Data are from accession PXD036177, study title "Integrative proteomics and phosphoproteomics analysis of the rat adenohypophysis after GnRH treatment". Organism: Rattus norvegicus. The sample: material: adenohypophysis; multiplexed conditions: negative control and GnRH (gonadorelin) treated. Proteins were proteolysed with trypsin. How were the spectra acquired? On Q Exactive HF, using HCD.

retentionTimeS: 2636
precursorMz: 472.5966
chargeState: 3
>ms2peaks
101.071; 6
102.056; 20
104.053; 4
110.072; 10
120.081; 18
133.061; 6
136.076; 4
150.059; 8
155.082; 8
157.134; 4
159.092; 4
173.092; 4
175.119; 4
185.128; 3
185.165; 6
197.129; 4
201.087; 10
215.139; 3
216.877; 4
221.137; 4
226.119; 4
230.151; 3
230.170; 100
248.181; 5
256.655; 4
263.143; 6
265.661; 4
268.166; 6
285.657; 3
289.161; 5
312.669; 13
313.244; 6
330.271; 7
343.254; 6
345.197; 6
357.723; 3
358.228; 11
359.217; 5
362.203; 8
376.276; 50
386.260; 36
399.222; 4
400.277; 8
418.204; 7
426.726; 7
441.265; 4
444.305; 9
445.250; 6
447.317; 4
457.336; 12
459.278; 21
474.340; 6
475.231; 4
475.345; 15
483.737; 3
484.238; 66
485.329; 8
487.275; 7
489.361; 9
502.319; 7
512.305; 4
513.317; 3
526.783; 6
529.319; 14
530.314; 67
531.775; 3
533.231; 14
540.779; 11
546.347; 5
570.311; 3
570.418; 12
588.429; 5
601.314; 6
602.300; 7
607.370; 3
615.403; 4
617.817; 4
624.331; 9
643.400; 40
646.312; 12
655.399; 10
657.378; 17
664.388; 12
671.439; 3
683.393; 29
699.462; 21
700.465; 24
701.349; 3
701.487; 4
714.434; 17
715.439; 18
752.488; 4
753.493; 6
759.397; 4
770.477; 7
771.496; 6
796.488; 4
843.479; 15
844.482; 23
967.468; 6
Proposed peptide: (tmt)-GLEQLLDENR (confidence 90%)
Modifications: a TMT 6/10/11-plex tag on the N-terminus | Molecular formula: C57[13C]4H103N16[15N]O21 | Backbone bonds with an ion: 8 of 9 | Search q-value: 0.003 | Measured neutral mass: 1414.768 Da | Residues whose order the peaks leave open: G1-L2
Peak annotations: intact tag at 230.170; E immonium at 102.056; b4+ at 657.378; y4+ at 533.231; b3+ at 529.319; y5+ at 646.312; b2+ at 400.277; y3+ at 418.204; Q immonium at 101.071; y2+ at 289.161; y1+ at 175.119; y6+ at 759.397